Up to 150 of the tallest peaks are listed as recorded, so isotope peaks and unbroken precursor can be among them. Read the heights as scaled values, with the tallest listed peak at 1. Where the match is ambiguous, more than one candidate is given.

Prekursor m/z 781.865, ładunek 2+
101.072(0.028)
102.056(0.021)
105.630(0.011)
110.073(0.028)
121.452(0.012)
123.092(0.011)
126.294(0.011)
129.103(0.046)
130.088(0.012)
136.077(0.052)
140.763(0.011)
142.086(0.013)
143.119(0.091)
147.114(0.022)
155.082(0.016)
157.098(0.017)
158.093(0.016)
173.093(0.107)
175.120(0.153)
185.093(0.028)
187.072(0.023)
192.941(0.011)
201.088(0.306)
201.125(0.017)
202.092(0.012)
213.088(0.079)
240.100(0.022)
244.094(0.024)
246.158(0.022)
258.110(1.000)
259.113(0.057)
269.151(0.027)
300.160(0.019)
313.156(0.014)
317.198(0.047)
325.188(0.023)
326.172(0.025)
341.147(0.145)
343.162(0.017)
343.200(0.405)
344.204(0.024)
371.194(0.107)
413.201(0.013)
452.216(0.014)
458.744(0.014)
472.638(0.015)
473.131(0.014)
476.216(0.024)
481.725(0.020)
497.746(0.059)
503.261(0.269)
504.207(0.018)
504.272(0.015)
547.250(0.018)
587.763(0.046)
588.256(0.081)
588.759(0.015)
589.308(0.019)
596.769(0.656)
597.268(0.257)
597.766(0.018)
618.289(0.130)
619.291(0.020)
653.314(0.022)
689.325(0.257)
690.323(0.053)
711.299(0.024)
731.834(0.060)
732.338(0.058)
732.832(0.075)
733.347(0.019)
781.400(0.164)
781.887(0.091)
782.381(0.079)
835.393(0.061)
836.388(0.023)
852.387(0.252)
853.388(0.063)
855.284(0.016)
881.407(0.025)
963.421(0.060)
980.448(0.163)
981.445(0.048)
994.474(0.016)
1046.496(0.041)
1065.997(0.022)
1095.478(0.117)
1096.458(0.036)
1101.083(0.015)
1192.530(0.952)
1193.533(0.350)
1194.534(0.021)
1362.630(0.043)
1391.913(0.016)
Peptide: AEGLPDQYADGEAAR
Probability correct: 0.99
Molecular formula: C65H99N19O26; Calculated monoisotopic mass: 1561.7009 Da; Cleavages seen: 12 of 14; From protein: Glycine N-methyltransferase (GNMT, Q14749); Location: 15-29; Precursor neutral mass: 1561.715 Da; Order taken from the database: A1-E2, G11-E12
Assigned peaks: 101.07 imm. Q, 102.06 imm. E, 136.08 imm. Y, 158.09 y1-17, 173.09 a2, 175.12 y1, 185.09 internal PD-28, 187.07 internal EG, 201.09 b2, 202.09 b2 isotope, 213.09 internal PD, 240.10 b3-18, 244.09 internal DQ, 246.16 y2, 258.11 b3, 259.11 b3 isotope, 300.16 internal EGL, 317.20 y3, 326.17 internal LPD, 341.15 internal PDQ, 343.20 a4, 344.20 a4 isotope, 371.19 b4, 481.73 y9-18(2+), 503.26 y5, 587.76 y11-18(2+), 588.26 y11-17(2+), 588.76 y11-17(2+) isotope, 596.77 y11(2+), 597.27 y11(2+) isotope, 597.77 y11(2+) 2nd isotope, 618.29 y6, 619.29 y6 isotope, 653.31 y12(2+), 689.33 y7, 690.32 y7 isotope, 852.39 y8, 853.39 y8 isotope, 963.42 y9-17, 980.45 y9, 981.45 y9 isotope, 1095.48 y10, 1192.53 y11, 1193.53 y11 isotope, 1194.53 y11 2nd isotope, 1362.63 y13

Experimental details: The sample under study is from Homo sapiens. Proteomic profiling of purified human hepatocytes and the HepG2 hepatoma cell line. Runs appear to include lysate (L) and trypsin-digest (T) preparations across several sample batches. The sample: method: Q Exactive, LC-MS/MS. Which fragmentation method? HCD.